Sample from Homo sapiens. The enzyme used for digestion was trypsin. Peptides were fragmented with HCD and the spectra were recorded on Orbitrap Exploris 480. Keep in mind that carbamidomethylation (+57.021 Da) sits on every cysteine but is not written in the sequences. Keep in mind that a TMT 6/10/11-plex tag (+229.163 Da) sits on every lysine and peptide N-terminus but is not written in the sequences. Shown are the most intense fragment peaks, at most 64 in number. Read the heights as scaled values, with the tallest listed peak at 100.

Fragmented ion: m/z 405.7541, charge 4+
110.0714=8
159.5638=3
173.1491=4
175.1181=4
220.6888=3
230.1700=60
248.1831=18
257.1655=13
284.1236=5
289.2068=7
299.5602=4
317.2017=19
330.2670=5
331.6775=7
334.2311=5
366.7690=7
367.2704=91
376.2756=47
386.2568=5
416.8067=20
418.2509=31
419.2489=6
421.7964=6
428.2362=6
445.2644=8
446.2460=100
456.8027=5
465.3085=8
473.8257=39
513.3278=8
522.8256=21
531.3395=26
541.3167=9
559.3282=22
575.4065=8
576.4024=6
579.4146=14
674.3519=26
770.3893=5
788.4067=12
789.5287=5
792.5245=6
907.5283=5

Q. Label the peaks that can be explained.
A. {"230.1700": "cleaved tag", "289.2068": "a1", "317.2017": "b1", "367.2704": "y2++", "376.2756": "y1", "416.8067": "y3++", "418.2509": "a2", "428.2362": "b2-H2O", "446.2460": "b2", "465.3085": "y4-NH3++", "473.8257": "y4++", "522.8256": "y5-NH3++", "531.3395": "y5++", "541.3167": "b3-H2O", "559.3282": "b3", "674.3519": "b4", "770.3893": "b5-H2O"}

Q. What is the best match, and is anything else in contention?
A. SEIDNVKK, probability 99%

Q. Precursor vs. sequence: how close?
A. Calculation gives m/z 405.7538, hence an error of +0.6 ppm.

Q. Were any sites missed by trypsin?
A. 1; cleavage was missed after K7.

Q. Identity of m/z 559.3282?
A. What appears at m/z 559.3282 is b3, namely the first 3 residues (SEI), charge 1+.

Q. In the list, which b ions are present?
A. b1, b2, b3 and b4.